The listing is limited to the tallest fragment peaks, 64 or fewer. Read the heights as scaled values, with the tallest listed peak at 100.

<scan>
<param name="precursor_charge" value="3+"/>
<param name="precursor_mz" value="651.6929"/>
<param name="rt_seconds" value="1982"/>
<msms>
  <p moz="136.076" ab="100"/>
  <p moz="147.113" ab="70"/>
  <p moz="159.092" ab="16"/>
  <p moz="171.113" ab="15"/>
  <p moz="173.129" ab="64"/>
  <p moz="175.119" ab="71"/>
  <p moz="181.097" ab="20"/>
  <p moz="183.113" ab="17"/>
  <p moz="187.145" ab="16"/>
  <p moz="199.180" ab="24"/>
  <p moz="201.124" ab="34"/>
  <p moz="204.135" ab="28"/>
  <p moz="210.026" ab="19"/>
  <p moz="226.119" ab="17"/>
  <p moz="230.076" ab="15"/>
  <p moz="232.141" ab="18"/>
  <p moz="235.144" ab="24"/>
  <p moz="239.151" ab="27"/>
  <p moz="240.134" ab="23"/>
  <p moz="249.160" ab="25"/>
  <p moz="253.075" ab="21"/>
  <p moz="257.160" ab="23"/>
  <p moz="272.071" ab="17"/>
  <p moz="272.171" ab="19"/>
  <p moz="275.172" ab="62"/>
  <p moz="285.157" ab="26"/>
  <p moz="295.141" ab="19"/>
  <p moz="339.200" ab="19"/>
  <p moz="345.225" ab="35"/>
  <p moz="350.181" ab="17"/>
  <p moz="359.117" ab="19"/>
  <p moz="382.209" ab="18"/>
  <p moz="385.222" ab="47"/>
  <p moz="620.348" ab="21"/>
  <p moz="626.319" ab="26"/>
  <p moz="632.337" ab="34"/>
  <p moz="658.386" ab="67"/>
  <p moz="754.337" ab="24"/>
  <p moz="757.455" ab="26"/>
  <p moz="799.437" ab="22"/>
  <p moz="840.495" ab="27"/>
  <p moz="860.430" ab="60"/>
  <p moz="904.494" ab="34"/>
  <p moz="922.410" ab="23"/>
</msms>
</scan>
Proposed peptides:
  QKQPGVGPASVM(ox)VGNLVAGK (confidence 0.90)
Modified residues: oxidation on M12
Explained intensity: 38%
Protein: Disco-interacting protein 2 homolog B (Dip2b, Q3UH60)
Protein positions: 945-964
Protein's organism: Mus musculus
Measured neutral mass: 1952.057 Da
Residues the ladder does not order: Q1-K2, P4-V11, G14-V17
Peak identities: 147.113: y1, 204.135: y2, 275.172: y3, 658.386: y7, 757.455: y8, 904.494: y9, 257.160: b2, 385.222: b3, 840.495: y9-64, 239.151: b2-18, 240.134: b2-17, 620.348: b6-18, 226.119: GPA internal, 285.157: GNL internal, 382.209: QPGV internal

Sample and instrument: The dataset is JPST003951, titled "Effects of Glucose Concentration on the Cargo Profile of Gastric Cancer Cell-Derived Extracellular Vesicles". Sample origin: Mus musculus. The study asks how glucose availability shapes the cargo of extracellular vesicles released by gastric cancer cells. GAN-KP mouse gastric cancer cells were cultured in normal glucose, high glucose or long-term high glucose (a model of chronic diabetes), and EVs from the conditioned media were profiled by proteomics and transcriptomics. Recorded for this sample: strain: GAN-KP gastric cancer cells; material: extracellular vesicles from conditioned medium. Digestion enzyme: trypsin. Instrument: Q Exactive.